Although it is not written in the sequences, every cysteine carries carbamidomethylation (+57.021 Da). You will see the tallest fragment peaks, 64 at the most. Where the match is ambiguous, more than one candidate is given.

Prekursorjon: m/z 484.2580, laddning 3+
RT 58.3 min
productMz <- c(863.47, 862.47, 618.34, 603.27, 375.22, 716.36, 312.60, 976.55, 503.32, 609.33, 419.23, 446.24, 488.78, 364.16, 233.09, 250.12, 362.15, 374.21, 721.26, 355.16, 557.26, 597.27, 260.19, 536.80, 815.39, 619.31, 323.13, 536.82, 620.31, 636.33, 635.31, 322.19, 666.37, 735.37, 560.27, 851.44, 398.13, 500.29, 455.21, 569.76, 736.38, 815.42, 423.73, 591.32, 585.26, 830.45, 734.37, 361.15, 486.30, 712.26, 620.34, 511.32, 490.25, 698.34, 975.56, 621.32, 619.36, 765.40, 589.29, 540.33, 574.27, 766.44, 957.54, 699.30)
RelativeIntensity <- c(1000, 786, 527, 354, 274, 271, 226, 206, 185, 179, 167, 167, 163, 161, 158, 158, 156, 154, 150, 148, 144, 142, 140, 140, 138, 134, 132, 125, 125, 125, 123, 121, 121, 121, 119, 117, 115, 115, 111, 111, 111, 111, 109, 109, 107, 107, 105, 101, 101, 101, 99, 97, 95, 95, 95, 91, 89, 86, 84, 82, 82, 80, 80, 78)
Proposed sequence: TNYPLPFDKDLK
Est. probability: 99%
PTMs: none
Calculated mass: 1449.7504 Da
Error: +1.2 ppm
Bond coverage: 8 of 11
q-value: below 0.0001
Taxon: Flavobacterium johnsoniae
Observed mass: 1449.752 Da
Order taken from the database: T1-Y3, L11-K12
Peak identities:
y2	260.19
b3-H2O	361.15
y6-H2O++	374.21
y3	375.22
y4-NH3	486.30
y4	503.32
y9++	536.80
b5	589.29
internal-PFDKD	603.27
y10-H2O++	609.33
y5	618.34
internal-PFDKDL	716.36
y6	765.40
b7-H2O	815.42
y7	862.47
y8-H2O	957.54
y8	975.56

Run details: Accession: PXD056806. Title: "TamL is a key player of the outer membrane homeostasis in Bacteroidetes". Sample species: Flavobacterium johnsoniae. The protease used was trypsin. Instrument of acquisition: timsTOF Pro.